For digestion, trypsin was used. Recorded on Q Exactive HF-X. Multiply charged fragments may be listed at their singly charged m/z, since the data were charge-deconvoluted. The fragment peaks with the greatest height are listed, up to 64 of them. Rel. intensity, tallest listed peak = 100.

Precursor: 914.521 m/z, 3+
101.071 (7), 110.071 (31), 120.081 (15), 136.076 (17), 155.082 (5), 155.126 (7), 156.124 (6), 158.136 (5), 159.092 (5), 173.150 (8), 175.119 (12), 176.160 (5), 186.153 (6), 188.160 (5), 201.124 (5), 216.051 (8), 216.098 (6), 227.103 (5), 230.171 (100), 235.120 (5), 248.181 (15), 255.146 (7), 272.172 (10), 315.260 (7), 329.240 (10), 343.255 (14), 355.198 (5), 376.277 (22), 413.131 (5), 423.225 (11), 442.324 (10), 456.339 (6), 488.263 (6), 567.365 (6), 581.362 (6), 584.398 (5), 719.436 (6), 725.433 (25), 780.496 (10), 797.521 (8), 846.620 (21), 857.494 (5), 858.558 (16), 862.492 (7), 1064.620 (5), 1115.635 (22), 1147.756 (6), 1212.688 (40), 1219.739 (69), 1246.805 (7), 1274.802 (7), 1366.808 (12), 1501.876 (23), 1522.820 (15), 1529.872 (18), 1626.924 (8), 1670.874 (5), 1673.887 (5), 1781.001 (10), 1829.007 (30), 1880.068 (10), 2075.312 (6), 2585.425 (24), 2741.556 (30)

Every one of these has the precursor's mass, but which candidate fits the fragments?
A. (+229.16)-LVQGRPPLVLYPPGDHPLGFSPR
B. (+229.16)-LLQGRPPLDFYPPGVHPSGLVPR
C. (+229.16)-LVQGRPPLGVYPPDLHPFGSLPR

B, (+229.16)-LLQGRPPLDFYPPGVHPSGLVPR. How many b and y ions does each candidate match? 4 for A, 17 for B and 5 for C.

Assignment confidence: 0.99
Marked peaks: 101.071 -> imm. Q; 110.071 -> imm. H; 120.081 -> imm. F; 136.076 -> imm. Y; 155.082 -> int PG; 175.119 -> y1; 230.171 -> cleaved tag; 235.120 -> int HP; 255.146 -> y2-NH3; 272.172 -> y2; 315.260 -> a1; 343.255 -> b1; 355.198 -> int PSGL; 423.225 -> int PPLD; 456.339 -> b2; 488.263 -> int PPGVH; 584.398 -> b3; 725.433 -> y7; 780.496 -> b5-NH3; 797.521 -> b5; 862.492 -> y8; 1115.635 -> y11; 1212.688 -> y12; 1219.739 -> b9; 1366.808 -> b10; 1501.876 -> a11; 1522.820 -> y14; 1529.872 -> b11; 1626.924 -> b12; 1781.001 -> b14; 1880.068 -> b15; 2741.556 -> p